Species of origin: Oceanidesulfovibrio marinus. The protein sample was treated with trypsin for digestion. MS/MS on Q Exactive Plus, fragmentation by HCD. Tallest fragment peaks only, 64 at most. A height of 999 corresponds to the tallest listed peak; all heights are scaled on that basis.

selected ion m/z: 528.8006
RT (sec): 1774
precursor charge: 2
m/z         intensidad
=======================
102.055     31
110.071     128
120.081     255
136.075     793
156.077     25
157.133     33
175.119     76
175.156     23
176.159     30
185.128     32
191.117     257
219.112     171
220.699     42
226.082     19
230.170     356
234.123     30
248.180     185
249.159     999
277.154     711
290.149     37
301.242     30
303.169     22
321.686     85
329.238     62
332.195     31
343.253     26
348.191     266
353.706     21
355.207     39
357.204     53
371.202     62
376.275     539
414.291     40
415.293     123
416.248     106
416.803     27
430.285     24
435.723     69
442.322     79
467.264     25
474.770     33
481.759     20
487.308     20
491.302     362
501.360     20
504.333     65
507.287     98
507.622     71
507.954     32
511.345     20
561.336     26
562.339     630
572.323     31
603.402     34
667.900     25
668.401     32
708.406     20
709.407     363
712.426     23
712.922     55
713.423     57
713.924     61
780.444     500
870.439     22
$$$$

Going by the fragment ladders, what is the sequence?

Precursor m/z = 528.8006, charge = 2+, neutral mass = 1055.587 Da.

y series, reading in from the C-terminus, initial value water plus a proton (19.018):
y1 376.275: +357.257 = K(+229.16)
y2 491.302: +115.027 = D
y3 562.339: +71.037 = A
y4 709.407: +147.068 = F
y5 780.444: +71.037 = A
How far from the last y ion to MH+? 276.15 = a gap consistent with L/I + Y

Series: b; read from: N-terminus; start: a proton (1.007):
b2 277.154: +276.147 = a gap consistent with L/I + Y
b3 348.191: +71.037 = A

Combined: <gap 276.147>AFADK(tmt). These steps give only the mass of each gap.

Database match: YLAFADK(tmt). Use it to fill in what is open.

YL weighs 276.147, for the gap of 276.147.
The whole peptide comes to 1055.585 Da, against 1055.587 measured.

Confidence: very likely, 95%
Fragment matches: imm F (120.081), imm Y (136.075), int LA-CO (157.133), int LA (185.128), int AF-CO (191.117), int AF (219.112), intact tag (230.170), a2 (249.159), b2 (277.154), int AFA (290.149), int LAF (332.195), b3 (348.191), y4++ (355.207), y1 (376.275), y2 (491.302), y3 (562.339), y4 (709.407), y5 (780.444)